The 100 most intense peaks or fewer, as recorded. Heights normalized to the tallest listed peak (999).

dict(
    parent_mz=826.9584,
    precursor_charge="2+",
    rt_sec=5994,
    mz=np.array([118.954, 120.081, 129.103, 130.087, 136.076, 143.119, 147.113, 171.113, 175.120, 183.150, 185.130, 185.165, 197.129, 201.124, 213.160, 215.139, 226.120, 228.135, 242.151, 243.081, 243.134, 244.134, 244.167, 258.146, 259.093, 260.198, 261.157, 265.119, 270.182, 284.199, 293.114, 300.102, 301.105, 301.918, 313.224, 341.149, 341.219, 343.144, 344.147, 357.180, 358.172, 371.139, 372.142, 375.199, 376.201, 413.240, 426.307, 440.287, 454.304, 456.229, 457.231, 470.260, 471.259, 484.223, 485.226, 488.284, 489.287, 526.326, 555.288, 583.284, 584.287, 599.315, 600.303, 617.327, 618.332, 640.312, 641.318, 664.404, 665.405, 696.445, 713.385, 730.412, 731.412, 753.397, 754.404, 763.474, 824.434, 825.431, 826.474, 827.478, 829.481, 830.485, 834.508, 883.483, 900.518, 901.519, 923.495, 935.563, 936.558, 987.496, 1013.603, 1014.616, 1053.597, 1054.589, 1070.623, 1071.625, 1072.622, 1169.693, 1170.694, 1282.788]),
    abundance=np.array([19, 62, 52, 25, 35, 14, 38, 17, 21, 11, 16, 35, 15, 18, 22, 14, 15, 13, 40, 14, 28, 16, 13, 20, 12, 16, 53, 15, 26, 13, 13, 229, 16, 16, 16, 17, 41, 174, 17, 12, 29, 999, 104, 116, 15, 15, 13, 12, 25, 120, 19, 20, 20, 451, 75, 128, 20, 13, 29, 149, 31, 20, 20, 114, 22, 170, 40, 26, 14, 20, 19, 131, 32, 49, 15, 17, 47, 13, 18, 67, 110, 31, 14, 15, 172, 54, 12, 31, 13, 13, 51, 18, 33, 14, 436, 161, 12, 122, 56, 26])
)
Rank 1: C(pyrocam)VGALVGLAVLELNNK
Match confidence: 0.75
Alternative assignments: something unlisted, 0.25
Fragment annotation:
371.139,b(4)
484.223,b(5)
1070.623,y(10)
300.102,b(3)
343.144,a(4)
900.518,y(8)
640.312,b(7)
1071.625,y(10) isotope
730.412,y(6)
488.284,y(4)
1169.693,y(11)
456.229,a(5)
375.199,y(3)
617.327,y(5)
829.481,y(7)
372.142,b(4) isotope
485.226,b(5) isotope
1170.694,y(11) isotope
901.519,y(8) isotope
261.157,y(2)
129.103,y(1)-H2O
1013.603,y(9)
753.397,b(8)
824.434,b(9)
341.219,internal-VGAL
242.151,internal-GAL
641.318,b(7) isotope
147.113,y(1)
185.165,internal-LV-CO
1053.597,y(10)-NH3
731.412,y(6) isotope
830.485,y(7) isotope
358.172,y(3)-NH3
243.134,internal-LE
270.182,internal-LVG
130.087,y(1)-NH3
618.332,y(5) isotope
213.160,internal-LV
471.259,y(4)-NH3
489.287,y(4) isotope
470.260,internal-LELN
599.315,y(5)-H2O
600.303,y(5)-NH3
713.385,y(6)-NH3
457.231,a(5) isotope
171.113,internal-GL
344.147,a(4) isotope
185.130,internal-AL
301.105,b(3) isotope
754.404,b(8) isotope
413.240,internal-AVLE
376.201,y(3) isotope
883.483,y(8)-NH3
143.119,internal-GL-CO
215.139,internal-LE-CO
243.081,b(2)
284.199,internal-ALV
228.135,internal-LN
825.431,b(9) isotope
1072.622,y(10) 2nd isotope
357.180,internal-ELN

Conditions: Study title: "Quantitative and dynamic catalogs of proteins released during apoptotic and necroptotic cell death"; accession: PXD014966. Organism(s): Homo sapiens. Experimental condition: time: 3 h; method: label-free. Digestion: trypsin. The method of fragmentation was HCD.